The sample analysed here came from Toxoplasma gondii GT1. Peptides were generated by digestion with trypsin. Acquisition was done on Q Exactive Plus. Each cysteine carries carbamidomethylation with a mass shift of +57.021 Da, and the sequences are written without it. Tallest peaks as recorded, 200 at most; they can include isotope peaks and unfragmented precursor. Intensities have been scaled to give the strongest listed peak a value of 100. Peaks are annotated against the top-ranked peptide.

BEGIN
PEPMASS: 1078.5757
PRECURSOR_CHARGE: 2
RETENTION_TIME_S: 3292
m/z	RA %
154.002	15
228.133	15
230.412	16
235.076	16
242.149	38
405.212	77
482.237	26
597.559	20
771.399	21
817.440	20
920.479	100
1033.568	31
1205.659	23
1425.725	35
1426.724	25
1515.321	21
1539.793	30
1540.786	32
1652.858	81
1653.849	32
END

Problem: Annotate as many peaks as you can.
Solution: 920.479: y8+; 1652.858: y15+; 405.212: b3+; 242.149: b2+; 1425.725: y13+; 1653.849: y15+ isotope; 1540.786: y14+ isotope; 1033.568: y9+; 1539.793: y14+; 482.237: y4+; 1426.724: y13+ isotope; 1205.659: y11+; 771.399: b7-NH3+; 228.133: int. LN

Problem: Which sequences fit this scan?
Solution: {"IQYVLNGYTALPVLEGYSR": "near certain"}

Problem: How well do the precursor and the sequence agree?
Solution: The computed m/z is 1078.5730; the error is therefore +2.5 ppm.